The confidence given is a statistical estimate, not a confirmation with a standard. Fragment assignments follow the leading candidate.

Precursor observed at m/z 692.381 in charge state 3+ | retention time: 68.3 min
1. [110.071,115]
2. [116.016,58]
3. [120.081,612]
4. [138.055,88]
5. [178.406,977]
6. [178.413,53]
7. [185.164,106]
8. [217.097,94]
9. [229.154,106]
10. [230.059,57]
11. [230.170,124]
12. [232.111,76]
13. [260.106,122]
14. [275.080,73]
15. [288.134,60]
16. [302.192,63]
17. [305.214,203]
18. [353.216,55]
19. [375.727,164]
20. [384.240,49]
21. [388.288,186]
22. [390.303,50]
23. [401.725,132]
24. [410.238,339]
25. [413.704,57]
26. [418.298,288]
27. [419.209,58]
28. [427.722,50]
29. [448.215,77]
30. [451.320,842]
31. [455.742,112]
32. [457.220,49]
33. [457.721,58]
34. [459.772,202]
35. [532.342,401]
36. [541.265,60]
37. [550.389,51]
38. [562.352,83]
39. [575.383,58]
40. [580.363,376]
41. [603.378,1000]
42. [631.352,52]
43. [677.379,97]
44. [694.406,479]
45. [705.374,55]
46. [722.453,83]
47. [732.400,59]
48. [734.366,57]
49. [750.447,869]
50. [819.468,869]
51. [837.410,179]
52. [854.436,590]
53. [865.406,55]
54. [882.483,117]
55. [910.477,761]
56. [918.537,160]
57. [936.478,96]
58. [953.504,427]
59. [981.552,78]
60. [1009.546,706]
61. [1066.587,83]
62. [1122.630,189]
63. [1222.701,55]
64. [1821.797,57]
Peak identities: 451.320 y1, 580.363 y2, 694.406 y3, 854.436 y4, 427.722 y4^2+, 953.504 y5, 1066.587 y6, 418.298 b1, 532.342 b2, 603.378 b3, 750.447 b4, 910.477 b5, 1009.546 b6, 1122.630 b7, 562.352 y2-H2O, 677.379 y3-NH3, 837.410 y4-NH3, 419.209 y4-NH3^2+, 936.478 y5-NH3, 390.303 a1, 575.383 a3, 722.453 a4, 882.483 a5, 981.552 a6, 232.111 internal C(cam)V-CO, 260.106 internal C(cam)V, 275.080 internal C(cam)N, 120.081 imm. F, 305.214 intact tag
Peptide: (tmtpro)-LNAFC(cam)VIVC(cam)NEK(tmtpro) (0.99)
Modified residues: a TMTpro tag on the N-terminus, carbamidomethylation on C5, carbamidomethylation on C9 and a TMTpro tag on K12; Elemental formula: C79[13C]14H153N19[15N]4O25S2; Calculated monoisotopic mass: 2074.1200 Da; Intensity explained: 65%; Bonds covered: 11 of 11; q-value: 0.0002; Stretches of unproven order: none

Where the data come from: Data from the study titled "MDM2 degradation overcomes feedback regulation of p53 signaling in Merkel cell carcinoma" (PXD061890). This one is from Homo sapiens. Digested with trypsin. These are HCD spectra acquired on Orbitrap Fusion Lumos.